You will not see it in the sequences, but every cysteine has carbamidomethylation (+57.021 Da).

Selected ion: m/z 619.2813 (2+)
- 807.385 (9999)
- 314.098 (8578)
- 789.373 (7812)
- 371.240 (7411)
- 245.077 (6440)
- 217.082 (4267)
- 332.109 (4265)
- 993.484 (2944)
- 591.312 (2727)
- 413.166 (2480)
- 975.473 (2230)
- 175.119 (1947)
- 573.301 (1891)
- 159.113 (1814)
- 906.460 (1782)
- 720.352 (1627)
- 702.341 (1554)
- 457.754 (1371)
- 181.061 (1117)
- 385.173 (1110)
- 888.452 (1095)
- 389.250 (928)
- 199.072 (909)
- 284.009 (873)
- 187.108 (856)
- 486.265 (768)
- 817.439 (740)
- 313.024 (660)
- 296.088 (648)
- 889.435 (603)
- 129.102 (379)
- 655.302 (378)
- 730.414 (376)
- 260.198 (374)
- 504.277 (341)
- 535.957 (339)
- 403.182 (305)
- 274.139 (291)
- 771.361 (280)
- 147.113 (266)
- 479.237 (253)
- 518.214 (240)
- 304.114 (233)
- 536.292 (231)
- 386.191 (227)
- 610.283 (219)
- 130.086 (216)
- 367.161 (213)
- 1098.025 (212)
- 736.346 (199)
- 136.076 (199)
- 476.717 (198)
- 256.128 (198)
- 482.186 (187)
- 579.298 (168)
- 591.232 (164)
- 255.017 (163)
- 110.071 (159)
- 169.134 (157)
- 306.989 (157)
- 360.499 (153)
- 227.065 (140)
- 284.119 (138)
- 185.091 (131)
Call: DESVSESDTIR (99%)
Molecular formula: C48H80N14O24; Explained intensity: 84%; Cleavages seen: 8 of 10; Source protein: Kallikrein-4 (KLK4, Q9Y5K2); Organism: Homo sapiens
Peak identities: 159.113 = internal SV-CO, 175.119 = y1, 187.108 = internal SV, 217.082 = a2, 227.065 = b2-H2O, 245.077 = b2, 256.128 = internal SVS-H2O, 274.139 = internal SVS, 304.114 = a3, 314.098 = b3-H2O, 332.109 = b3, 371.240 = y3-H2O, 389.250 = y3, 403.182 = internal ESVS, 413.166 = b4-H2O, 486.265 = y4-H2O, 504.277 = y4, 518.214 = b5, 573.301 = y5-H2O, 591.312 = y5, 702.341 = y6-H2O, 720.352 = y6, 789.373 = y7-H2O, 807.385 = y7, 889.435 = y8-NH3, 906.460 = y8, 975.473 = y9-H2O, 993.484 = y9

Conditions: This one is from Homo sapiens. The spectra were recorded with HCD fragmentation.